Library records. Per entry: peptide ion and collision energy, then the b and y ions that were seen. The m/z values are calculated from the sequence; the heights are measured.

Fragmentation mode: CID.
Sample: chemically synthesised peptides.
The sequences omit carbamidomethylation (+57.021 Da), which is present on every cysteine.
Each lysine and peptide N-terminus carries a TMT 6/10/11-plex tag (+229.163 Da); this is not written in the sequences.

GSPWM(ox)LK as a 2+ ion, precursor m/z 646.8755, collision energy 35
1) (374.224 999) <b2>
2) (376.276 999) <y1>
3) (489.360 500) <y2>
4) (919.527 999) <y5>

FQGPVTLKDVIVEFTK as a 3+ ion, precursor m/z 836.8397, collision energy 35
1) (376.276 100) <y1>
2) (377.239 110) <b1>
3) (477.323 120) <y2>
4) (505.297 120) <b2>
5) (562.319 70) <b3>
6) (624.392 230) <y3>
7) (659.371 10) <b4>
8) (665.418 160) <b8 2+>
9) (722.932 999) <b9 2+>
10) (753.434 230) <y4>
11) (758.440 130) <b5>
12) (768.974 60) <y9 2+>
13) (772.466 440) <b10 2+>
14) (825.516 20) <y10 2+>
15) (829.008 10) <b11 2+>
16) (852.503 260) <y5>
17) (859.488 40) <b6>
18) (876.040 100) <y11 2+>
19) (878.542 330) <b12 2+>
20) (925.574 10) <y12 2+>
21) (943.064 400) <b13 2+>
22) (965.587 220) <y6>
23) (972.572 40) <b7>
24) (974.100 100) <y13 2+>
25) (1002.611 290) <y14 2+>
26) (1016.598 120) <b14 2+>
27) (1064.655 270) <y7>
28) (1066.640 200) <y15 2+>
29) (1179.682 90) <y8>
30) (1444.856 20) <b9>
31) (1536.940 10) <y9>
32) (1657.009 10) <b11>

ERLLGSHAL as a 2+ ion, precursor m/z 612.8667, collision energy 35
1) (340.198 64) <y3>
2) (359.213 64) <b1>
3) (371.245 21) <b4 2+>
4) (399.755 21) <b5 2+>
5) (427.230 21) <y4>
6) (443.271 85) <b6 2+>
7) (484.251 74) <y5>
8) (511.801 999) <b7 2+>
9) (515.314 74) <b2>
10) (547.319 882) <b8 2+>
11) (597.336 64) <y6>
12) (628.398 32) <b3>
13) (710.420 42) <y7>
14) (741.482 96) <b4>
15) (798.503 64) <b5>
16) (866.521 85) <y8>
17) (885.536 106) <b6>
18) (1022.594 42) <b7>